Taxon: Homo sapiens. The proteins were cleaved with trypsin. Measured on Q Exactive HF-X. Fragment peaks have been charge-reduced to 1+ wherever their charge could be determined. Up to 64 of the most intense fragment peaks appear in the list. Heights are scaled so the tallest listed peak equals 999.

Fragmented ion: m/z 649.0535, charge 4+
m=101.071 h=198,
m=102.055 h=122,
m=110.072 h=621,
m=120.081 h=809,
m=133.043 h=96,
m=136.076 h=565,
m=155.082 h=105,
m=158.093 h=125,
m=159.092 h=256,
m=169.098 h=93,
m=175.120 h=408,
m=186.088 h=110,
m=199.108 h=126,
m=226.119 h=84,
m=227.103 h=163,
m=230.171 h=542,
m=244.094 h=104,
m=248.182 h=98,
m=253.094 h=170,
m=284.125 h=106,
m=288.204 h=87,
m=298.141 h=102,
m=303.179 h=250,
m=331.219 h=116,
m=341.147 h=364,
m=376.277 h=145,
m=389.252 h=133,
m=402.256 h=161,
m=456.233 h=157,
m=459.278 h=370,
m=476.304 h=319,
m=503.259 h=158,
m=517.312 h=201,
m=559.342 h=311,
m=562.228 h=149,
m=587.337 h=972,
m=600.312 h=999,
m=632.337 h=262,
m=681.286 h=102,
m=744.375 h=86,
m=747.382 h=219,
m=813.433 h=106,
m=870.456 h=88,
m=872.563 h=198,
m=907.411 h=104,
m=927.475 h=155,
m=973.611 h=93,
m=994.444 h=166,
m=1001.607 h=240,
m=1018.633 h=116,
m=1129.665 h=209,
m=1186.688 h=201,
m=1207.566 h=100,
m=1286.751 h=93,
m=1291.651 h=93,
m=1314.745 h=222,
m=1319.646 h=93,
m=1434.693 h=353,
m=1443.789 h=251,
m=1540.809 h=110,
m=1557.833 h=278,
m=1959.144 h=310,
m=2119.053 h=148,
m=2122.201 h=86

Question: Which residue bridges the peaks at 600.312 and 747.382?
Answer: The difference is 147.070, which corresponds to phenylalanine (F), residue mass 147.068.

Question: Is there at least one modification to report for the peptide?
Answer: Yes. To report: a TMT 6/10/11-plex tag on the N-terminus and carbamidomethylation on C17.

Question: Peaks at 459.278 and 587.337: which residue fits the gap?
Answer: The spacing comes out at 128.059. That corresponds to glutamine (Q), residue mass 128.059.

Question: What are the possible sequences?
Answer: (+229.16)-TAGQPEGGPGADFGQSC(+57.02)FPAEAGR
Chance of being right: 99%

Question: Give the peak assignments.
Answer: 175.120 = y1, 303.179 = y3, 503.259 = y5, 600.312 = y6, 747.382 = y7, 907.411 = y8, 994.444 = y9, 331.219 = b1, 402.256 = b2, 459.278 = b3, 587.337 = b4, 813.433 = b6, 870.456 = b7, 927.475 = b8, 158.093 = y1-NH3, 559.342 = a4, 226.119 = int(PGA), 244.094 = int(EGG), 284.125 = int(PEG), 298.141 = int(PAE), 341.147 = int(PEGG), 101.071 = immonium Q, 102.055 = immonium E, 120.081 = immonium F, 133.043 = immonium C(cam), 230.171 = intact tag